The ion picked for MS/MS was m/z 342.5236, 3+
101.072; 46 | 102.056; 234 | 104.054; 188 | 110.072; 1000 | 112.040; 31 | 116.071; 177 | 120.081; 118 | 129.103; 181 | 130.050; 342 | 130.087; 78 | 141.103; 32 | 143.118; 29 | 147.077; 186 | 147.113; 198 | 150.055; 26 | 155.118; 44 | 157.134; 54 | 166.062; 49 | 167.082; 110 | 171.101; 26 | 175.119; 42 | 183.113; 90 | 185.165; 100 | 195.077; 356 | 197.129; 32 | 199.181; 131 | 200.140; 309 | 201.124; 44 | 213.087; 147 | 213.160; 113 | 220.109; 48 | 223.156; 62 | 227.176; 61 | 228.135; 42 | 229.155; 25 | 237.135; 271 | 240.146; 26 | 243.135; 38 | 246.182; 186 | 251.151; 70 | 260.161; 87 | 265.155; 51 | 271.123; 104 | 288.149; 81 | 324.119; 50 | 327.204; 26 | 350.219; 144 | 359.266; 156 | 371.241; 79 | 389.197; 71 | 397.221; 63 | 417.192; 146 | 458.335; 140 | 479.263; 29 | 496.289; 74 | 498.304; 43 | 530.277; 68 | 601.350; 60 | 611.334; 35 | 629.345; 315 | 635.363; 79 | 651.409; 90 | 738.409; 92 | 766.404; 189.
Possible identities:
#1 MREIVHIQ | low
#2 MREIVHLQ | low
Observed mass: 1024.549 Da
Matched peaks, assuming the first:
101.07 → imm Q
102.06 → imm E
104.05 → imm M
110.07 → imm H
130.05 → y1-NH3+
147.08 → y1+
185.17 → internal-IV-CO
213.16 → internal-IV
223.16 → internal-HI-CO
237.14 → internal-VH
243.14 → y2-NH3+
251.15 → internal-HI
260.16 → y2+
271.12 → b2-NH3+
288.15 → b2+
350.22 → internal-IVH
389.20 → a3+
397.22 → y3+
417.19 → b3+
479.26 → y4-NH3+
496.29 → y4+
498.30 → internal-REIV
530.28 → b4+
601.35 → a5+
611.33 → b5-H2O+
629.35 → b5+
738.41 → y6+
766.40 → b6+

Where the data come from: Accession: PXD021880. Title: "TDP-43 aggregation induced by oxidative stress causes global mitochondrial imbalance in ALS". Sample source (organism): Mus musculus. The protein sample was treated with trypsin for digestion. Spectrometer: Q Exactive HF. Fragments with a clear isotope pattern were recalculated as singly charged ions.